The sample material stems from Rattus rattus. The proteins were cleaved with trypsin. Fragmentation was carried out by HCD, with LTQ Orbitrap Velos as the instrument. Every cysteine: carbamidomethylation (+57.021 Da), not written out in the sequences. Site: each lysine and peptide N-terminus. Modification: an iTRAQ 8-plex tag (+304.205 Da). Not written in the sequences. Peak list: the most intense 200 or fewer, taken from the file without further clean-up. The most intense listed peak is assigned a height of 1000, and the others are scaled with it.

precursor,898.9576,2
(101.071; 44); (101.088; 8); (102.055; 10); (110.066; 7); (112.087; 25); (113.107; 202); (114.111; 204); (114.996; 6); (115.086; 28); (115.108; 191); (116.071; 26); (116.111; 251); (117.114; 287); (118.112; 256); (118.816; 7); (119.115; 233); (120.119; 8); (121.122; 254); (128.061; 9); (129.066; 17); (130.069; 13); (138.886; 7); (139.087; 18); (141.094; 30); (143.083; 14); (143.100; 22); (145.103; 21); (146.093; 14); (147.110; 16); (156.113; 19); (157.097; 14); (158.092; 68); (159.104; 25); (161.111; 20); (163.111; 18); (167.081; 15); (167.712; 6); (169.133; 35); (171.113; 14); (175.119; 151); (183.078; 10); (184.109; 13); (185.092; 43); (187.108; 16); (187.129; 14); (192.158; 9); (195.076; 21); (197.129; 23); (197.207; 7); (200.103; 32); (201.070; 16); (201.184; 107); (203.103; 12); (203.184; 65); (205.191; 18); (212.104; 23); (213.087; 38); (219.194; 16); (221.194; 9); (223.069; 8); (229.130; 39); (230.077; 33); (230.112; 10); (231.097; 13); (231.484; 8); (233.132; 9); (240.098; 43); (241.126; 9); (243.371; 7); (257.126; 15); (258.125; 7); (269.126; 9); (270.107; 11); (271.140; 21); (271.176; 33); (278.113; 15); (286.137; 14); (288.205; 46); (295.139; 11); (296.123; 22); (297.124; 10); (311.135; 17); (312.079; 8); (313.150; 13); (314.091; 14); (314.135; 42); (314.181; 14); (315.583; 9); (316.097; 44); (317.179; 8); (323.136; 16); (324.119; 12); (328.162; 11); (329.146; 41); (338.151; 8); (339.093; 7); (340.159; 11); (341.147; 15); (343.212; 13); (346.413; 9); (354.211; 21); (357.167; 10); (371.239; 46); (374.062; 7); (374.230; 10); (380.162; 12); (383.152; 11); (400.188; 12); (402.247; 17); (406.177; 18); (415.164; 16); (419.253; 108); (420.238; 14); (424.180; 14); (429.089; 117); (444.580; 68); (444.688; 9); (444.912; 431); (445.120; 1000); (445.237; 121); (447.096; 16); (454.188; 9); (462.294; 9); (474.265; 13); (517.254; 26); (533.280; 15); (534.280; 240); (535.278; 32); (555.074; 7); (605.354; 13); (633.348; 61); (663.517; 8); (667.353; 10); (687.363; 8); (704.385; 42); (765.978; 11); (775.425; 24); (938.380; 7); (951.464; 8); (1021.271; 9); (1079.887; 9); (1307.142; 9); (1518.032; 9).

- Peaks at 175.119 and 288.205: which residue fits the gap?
  Subtraction gives 113.086, which matches the residue mass of leucine or isoleucine (L/I) (113.084).

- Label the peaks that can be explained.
  175.119 y1
288.205 y2
419.253 b1
534.280 b2
633.348 b3
704.385 b4
775.425 b5
158.092 y1-17
271.176 y2-17
371.239 y3-64
517.254 b2-17
687.363 b4-17
605.354 a3
101.071 immonium Q
102.055 immonium E
112.087 immonium R-17
113.107 reporter
114.111 reporter
115.108 reporter
116.111 reporter
117.114 reporter
118.112 reporter
119.115 reporter
120.119 reporter
121.122 reporter
535.278 b2 iso1

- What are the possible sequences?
  #1 NDVAAQQTTEM(+15.99)LR, 0.99

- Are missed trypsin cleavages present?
  There are none.